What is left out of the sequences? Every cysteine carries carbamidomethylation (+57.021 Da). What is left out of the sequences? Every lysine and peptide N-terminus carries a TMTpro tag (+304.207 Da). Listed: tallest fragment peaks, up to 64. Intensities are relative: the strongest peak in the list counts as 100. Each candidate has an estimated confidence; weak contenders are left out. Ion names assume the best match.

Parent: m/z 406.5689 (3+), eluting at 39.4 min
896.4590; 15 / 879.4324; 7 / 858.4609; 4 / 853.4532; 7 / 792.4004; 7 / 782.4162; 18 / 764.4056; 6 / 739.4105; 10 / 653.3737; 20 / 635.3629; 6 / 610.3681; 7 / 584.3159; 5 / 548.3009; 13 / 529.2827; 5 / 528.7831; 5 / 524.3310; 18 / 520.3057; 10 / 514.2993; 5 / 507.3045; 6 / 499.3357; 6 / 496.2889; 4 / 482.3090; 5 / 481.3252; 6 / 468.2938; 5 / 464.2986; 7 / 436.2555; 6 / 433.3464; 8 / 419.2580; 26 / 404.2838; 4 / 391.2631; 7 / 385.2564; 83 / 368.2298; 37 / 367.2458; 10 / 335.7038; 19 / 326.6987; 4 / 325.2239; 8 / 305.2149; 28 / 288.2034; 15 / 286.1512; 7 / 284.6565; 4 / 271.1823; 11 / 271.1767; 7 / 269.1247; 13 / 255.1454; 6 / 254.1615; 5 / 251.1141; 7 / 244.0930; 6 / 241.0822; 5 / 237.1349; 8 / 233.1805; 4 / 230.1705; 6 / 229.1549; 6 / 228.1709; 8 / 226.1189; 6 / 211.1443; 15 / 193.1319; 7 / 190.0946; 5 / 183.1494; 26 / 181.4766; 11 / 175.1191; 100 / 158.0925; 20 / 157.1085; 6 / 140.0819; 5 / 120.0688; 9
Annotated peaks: y1 = 175.1191; y3 = 385.2564; y3-NH3 = 368.2298; tag ion = 305.2149; b1 = 419.2580; int(PL-CO) = 183.1494; y1-NH3 = 158.0925; y5-NH3 = 653.3737; y5²⁺ = 335.7038; y4-NH3 = 524.3310; y6-NH3 = 782.4162; int(PL) = 211.1443; y2 = 288.2034; b2 = 548.3009; y4²⁺ = 271.1823; a2 = 520.3057; y3-H2O = 367.2458; int(ER) = 286.1512; a1 = 391.2631; y3²⁺ = 193.1319; y2-NH3 = 271.1767; y1-H2O = 157.1085; int(RP) = 254.1615; y5-H2O²⁺ = 326.6987; int(ERPL) = 496.2889
Rank 1: NEERPLR [99%]
Mods: only the fixed ones; Chemical formula: C45[13C]7H89N15[15N]2O16; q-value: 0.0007; Observed mass: 1216.685 Da

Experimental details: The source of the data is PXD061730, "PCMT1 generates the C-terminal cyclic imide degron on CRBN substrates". Organisms in this study: Homo sapiens and Mus musculus. The study tests whether the enzyme PCMT1 forms the C-terminal cyclic imide degron recognised by cereblon (CRBN), and how PCMT1 and CRBN regulate substrates such as GLUL and PPA1. The deposited runs are high-pH fractions of one TMT-multiplexed proteome of hippocampus from wild-type and Crbn knockout mice, with 4 mice per genotype. Experimental condition: run type: fraction series; material: hippocampus; tmt channels: wild type and Crbn knockout mice (4 each); fraction: 7. The enzyme used for digestion was trypsin. The spectra come from Orbitrap Eclipse, and fragmentation was by HCD.